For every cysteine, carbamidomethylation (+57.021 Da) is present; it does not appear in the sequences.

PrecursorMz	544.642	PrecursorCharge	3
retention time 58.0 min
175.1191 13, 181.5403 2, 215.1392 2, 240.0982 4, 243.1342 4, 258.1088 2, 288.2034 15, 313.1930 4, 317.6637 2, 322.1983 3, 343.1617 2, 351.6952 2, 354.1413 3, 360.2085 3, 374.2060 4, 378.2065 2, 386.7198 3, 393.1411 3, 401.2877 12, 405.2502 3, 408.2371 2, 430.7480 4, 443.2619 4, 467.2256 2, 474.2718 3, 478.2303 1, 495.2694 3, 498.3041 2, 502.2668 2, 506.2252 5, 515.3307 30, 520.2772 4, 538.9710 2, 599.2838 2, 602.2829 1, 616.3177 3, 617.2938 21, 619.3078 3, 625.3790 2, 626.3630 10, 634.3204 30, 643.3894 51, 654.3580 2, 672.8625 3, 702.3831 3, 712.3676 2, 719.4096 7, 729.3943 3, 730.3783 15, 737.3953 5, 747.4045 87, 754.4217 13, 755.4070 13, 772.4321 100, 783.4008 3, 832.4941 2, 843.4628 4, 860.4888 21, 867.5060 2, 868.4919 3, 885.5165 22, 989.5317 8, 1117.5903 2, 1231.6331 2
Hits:
1. LLELQTFGTNNLLR [90%]
Modifications: none
Bonds covered: 4 of 13
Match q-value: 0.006
Species: Homo sapiens
Measured neutral mass: 1630.904 Da
Peaks accounted for: y4 515.3307, y2 288.2034, y1 175.1191, y3 401.2877, y4-NH3 498.3041, b10 1117.5903, precursor-NH3^3 538.9710, b11 1231.6331

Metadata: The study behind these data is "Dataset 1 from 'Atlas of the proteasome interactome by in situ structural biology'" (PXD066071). The sample was obtained from Homo sapiens. Protease: trypsin. The data come from Orbitrap Eclipse.